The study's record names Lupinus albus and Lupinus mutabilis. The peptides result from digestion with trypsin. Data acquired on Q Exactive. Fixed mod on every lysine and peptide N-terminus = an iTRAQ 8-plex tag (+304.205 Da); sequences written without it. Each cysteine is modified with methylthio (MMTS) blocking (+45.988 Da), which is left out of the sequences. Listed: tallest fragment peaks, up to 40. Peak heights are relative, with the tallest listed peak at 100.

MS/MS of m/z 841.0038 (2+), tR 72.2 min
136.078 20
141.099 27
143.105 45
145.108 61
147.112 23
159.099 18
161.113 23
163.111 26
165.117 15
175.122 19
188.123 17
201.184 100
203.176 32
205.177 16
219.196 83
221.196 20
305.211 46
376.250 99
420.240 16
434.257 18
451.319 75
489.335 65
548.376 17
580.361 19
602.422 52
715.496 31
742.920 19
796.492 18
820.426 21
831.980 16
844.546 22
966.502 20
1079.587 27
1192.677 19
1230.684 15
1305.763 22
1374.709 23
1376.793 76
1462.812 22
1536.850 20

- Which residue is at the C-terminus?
  The residue is lysine (K).

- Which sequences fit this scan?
  ALILEQEEK (99%)

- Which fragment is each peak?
  whole tag (305.211), b_1 (376.250), y_1 (451.319), b_2 (489.335), y_2 (580.361), b_3 (602.422), b_4 (715.496), y_4-NH3 (820.426), b_5 (844.546), y_5 (966.502), y_6 (1079.587), y_7 (1192.677), b_8 (1230.684), y_8 (1305.763)

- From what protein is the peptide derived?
  Small ribosomal subunit protein uS5 (Lalb_Chr16g0387521, A0A6A4NYF7, Lupinus albus), residues 265 to 273; it is shared, with other genes numbering 1.

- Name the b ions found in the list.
  b1, b2, b3, b4, b5 and b8.